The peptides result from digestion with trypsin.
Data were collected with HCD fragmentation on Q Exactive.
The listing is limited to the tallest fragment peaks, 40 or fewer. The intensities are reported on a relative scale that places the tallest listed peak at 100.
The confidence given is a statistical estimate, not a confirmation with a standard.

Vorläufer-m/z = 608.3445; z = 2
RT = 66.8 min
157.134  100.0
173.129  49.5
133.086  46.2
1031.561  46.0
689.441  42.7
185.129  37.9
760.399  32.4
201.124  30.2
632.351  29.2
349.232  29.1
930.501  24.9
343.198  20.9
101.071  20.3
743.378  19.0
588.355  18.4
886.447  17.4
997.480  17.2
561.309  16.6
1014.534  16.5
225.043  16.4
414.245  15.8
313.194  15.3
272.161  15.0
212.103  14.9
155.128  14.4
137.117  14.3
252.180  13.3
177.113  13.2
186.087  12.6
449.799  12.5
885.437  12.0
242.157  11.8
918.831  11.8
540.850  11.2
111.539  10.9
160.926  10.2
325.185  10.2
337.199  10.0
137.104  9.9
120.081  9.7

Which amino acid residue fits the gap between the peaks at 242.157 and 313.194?
The separation is 71.037, consistent with alanine (A) at residue mass 71.037.

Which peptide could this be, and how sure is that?
#1 AITGIQAFTASK[Label:13C(6)15N(2)]	99%

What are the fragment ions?
a2 157.134
y10 1031.561
b2 185.129
y7 760.399
y6 632.351
y9 930.501
b4 343.198
imm. Q 101.071
y7-NH3 743.378
y5 561.309
y10-NH3 1014.534
y4 414.245
y3 313.194
int(ITG) 272.161
y1 155.128
y1-H2O 137.117
y2 242.157
b4-H2O 325.185
imm. F 120.081

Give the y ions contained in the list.
y1, y2, y3, y4, y5, y6, y7, y9 and y10.

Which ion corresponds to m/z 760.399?
At m/z 760.399: y7, corresponding to the last 7 residues (QAFTASK), charge 1+.

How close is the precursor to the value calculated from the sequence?
Calculation gives m/z 608.3448, hence an error of -0.5 ppm.